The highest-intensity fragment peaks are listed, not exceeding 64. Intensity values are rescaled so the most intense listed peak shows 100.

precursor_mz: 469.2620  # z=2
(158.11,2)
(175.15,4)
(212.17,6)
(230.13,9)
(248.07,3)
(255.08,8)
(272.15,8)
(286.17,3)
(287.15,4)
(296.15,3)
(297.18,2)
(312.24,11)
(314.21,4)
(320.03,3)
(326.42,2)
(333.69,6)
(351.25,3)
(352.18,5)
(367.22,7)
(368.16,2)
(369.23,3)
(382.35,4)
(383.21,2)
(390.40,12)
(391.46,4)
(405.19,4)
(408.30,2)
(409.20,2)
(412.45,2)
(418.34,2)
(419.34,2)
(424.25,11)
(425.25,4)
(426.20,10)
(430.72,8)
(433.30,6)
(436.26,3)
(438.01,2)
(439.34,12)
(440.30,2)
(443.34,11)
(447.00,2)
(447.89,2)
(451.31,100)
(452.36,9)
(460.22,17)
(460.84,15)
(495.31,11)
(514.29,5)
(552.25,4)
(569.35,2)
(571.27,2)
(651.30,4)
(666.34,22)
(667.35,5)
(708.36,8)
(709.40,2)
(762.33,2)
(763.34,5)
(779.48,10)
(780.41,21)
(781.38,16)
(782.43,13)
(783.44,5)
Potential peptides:
* [+229.1629]-GHAGNPR, probability 98%
Molecular formula: C36[13C]4H65N14[15N]O11
Precursor error: +0.2 ppm
Explained intensity: 26%
Bond coverage: 6 of 6
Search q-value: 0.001
From protein: Protein scribble homolog (SCRIB, Q14160)
Measured neutral mass: 936.509 Da
Order not shown by the fragments: none
Marked peaks:
175.15 y1
272.15 y2
443.34 y4
514.29 y5
651.30 y6
287.15 b1
424.25 b2
495.31 b3
552.25 b4
666.34 b5
763.34 b6
158.11 y1-NH3
369.23 y3-NH3
426.20 y4-NH3
460.22 p-H2O²⁺
667.35 b5 iso1

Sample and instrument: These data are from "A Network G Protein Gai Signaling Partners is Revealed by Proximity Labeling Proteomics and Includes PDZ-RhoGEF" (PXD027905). Taxonomy: Homo sapiens. Peptides were generated by digestion with trypsin. The instrument in this experiment was Orbitrap Fusion; ions were fragmented by CID. Fragment masses are of low resolution, good to about 0.5 m/z.